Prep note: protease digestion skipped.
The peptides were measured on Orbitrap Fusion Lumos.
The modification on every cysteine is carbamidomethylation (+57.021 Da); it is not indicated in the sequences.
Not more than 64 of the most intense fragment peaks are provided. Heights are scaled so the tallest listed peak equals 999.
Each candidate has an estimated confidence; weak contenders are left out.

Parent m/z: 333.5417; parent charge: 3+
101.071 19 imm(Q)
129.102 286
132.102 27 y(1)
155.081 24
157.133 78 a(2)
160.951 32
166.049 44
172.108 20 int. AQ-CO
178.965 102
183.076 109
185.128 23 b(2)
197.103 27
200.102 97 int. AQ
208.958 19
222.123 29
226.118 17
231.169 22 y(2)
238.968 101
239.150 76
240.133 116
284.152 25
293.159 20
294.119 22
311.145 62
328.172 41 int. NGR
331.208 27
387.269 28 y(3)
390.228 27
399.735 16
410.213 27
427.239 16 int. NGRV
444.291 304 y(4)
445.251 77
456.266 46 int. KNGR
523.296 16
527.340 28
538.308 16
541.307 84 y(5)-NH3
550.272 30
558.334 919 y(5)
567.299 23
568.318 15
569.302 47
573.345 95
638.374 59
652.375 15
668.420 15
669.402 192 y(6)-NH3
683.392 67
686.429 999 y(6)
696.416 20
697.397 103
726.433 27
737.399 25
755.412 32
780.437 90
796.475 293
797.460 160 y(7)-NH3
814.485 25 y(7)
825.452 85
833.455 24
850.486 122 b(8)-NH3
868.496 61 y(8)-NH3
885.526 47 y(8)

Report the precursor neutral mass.
Mass (neutral) 997.603 Da, computed as (m/z − 1.00728) × 3.

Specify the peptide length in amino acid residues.
The peptide has 9 residues.

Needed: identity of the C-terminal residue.
L/I, leucine or isoleucine.

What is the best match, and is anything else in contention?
{"LAQKNGRVL": "99%"}

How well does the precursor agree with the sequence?
Since the calculated m/z is 333.5417, the error works out to 0.0 ppm.